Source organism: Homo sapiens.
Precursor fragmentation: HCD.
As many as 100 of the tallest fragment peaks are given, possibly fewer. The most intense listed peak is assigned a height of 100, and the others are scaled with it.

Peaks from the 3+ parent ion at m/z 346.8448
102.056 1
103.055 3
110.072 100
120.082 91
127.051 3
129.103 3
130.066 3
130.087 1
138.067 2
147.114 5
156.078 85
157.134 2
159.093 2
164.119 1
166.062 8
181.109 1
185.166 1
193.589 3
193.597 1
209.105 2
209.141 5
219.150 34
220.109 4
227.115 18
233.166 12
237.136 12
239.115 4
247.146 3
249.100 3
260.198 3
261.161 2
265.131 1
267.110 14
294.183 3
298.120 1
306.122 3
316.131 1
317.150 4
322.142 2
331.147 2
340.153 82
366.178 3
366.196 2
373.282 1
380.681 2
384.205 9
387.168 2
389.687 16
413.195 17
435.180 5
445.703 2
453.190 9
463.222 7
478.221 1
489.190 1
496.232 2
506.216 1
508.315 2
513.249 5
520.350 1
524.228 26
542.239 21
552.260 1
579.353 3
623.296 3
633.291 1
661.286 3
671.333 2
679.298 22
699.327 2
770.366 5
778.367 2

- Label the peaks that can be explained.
  156.078: y1, 227.115: y2, 413.195: y3, 542.239: y4, 679.298: y5, 340.153: y5 2+, 778.367: y6, 389.687: y6 2+, 463.222: y7 2+, 261.161: b2, 138.067: y1-H2O, 209.105: y2-H2O, 524.228: y4-H2O, 661.286: y5-H2O, 331.147: y5-H2O 2+, 380.681: y6-H2O 2+, 233.166: a2, 209.141: VH-CO internal, 219.150: FV-CO internal, 237.136: VH internal, 239.115: HE-CO internal, 247.146: FV internal, 249.100: HE-H2O internal, 267.110: HE internal, 298.120: EW-H2O internal, 316.131: EW internal, 366.178: VHE internal, 384.205: FVH internal, 387.168: EWA internal, 435.180: HEW-H2O internal, 453.190: HEW internal, 513.249: FVHE internal, 552.260: VHEW internal, 102.056: imm E, 110.072: imm H, 120.082: imm F, 159.093: imm W

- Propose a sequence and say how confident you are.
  {"LFVHEWAH": "firm"}

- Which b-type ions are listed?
  b2.

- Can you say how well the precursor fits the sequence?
  Theoretical m/z = 346.8434, thus error = +4.1 ppm.